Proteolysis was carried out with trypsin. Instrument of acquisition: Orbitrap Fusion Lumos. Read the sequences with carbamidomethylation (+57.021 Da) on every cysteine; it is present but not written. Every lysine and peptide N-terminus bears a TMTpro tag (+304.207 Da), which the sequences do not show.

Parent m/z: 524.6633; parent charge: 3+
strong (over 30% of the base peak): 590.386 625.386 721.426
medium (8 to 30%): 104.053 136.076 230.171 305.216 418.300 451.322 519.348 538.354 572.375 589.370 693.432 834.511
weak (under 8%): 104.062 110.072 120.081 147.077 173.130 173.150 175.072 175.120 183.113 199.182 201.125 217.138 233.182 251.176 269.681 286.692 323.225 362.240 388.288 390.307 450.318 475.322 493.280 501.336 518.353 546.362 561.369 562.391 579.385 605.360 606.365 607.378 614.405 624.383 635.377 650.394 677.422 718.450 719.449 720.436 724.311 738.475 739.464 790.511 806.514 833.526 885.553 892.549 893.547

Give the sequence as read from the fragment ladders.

The 3+ precursor at m/z 524.6633 corresponds to a neutral mass of 1570.968 Da.

y series, read from the C-terminus, starting from water plus a proton (19.018):
y1 451.322: +432.304 = K(+304.21)
y2 538.354: +87.032 = S
y3 625.386: +87.032 = S
y4 738.475: +113.089 = L/I
Subtract the last y ion from the whole peptide (MH+): 833.50 = a gap, left open

With a proton (1.007) as the starting point, the b ladder from the N-terminus reads:
b1 418.300: +417.293 = L/I with the terminal +304.21
b2 519.348: +101.048 = T
b3 590.386: +71.038 = A
b4 721.426: +131.040 = M
b5 834.511: +113.085 = L/I

matched_peptide = LTAMLISSK; calculated_mass = 1570.961 Da. The ladders do not distinguish L from I.

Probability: 0.99
Marked peaks: 104.053 imm M; 147.077 int SS-CO; 173.130 int IS-CO; 175.072 int SS; 183.113 int IS-H2O; 201.125 int IS; 269.681 y2^2; 305.216 cleaved tag; 390.307 a1; 418.300 b1; 451.322 y1; 501.336 b2-H2O; 519.348 b2; 538.354 y2; 562.391 a3; 572.375 b3-H2O; 590.386 b3; 607.378 y3-H2O; 625.386 y3; 693.432 a4; 721.426 b4; 738.475 y4; 806.514 a5; 834.511 b5